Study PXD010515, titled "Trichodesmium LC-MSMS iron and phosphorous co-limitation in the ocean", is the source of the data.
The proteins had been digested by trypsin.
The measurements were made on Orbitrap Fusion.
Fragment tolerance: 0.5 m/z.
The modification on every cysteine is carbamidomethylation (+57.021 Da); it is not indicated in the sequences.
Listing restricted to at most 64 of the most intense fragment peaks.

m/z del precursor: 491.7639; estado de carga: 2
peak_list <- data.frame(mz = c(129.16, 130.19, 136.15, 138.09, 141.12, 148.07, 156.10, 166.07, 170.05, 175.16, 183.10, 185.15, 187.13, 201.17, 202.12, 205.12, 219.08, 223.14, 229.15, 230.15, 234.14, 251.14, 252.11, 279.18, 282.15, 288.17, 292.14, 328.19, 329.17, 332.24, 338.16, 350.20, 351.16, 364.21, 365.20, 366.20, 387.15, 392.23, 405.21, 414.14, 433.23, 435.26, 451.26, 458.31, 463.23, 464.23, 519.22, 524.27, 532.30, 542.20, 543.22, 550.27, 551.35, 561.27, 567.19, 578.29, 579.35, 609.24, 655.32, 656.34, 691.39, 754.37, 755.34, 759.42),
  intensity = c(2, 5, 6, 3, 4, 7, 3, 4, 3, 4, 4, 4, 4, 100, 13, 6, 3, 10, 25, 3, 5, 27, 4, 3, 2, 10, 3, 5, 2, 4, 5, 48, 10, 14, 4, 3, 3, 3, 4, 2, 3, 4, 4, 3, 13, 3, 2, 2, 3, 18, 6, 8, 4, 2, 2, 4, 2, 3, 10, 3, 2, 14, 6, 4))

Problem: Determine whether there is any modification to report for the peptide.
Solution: No modification to report.

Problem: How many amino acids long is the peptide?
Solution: Residue count: 9.

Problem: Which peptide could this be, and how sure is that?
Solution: {"DLVIHISGE": "almost certain, 99%"}

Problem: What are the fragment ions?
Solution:
148.07	y1
201.17	a2
205.12	y2
229.15	b2
292.14	y3
328.19	b3
387.15	y4-H2O
405.21	y4
524.27	y5-H2O
542.20	y5
543.22	y5 isotope
578.29	b5
579.35	b5 isotope
655.32	y6
656.34	y6 isotope
691.39	b6
754.37	y7
755.34	y7 isotope